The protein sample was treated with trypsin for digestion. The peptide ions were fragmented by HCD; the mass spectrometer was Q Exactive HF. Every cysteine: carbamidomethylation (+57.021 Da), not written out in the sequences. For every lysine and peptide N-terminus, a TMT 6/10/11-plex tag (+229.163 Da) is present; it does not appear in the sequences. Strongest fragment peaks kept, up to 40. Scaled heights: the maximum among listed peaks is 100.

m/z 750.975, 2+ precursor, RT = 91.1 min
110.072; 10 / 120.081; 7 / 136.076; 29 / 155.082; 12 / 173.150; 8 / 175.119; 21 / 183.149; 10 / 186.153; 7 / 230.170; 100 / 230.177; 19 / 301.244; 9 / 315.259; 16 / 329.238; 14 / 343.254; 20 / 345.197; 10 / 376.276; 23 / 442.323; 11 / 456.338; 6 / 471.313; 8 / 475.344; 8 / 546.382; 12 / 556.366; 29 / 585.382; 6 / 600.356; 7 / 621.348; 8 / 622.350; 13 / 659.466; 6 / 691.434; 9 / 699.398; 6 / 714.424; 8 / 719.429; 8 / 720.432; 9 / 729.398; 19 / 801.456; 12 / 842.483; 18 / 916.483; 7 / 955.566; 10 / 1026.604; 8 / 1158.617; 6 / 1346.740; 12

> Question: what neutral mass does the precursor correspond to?
Take the m/z, subtract 1.00728, multiply what remains by 2, and you get 1499.935 Da.

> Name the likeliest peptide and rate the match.
LQEELIAVK
Reliability: very high

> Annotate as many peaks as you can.
whole tag (230.17) | a1 (315.26) | b1 (343.25) | y1 (376.28) | b2 (471.31) | y2 (475.34) | y3 (546.38) | b3 (600.36) | y4 (659.47) | b4 (729.40) | b5 (842.48) | b6 (955.57) | b7 (1026.60)
Probably co-isolated: LLEESIANLNR, 2+, precursor 750.93. Ions: y1 (175.12) | b2 (456.34) | b3 (585.38) | b4 (714.42) | b5 (801.46) | y8 (916.48) | y10 (1158.62)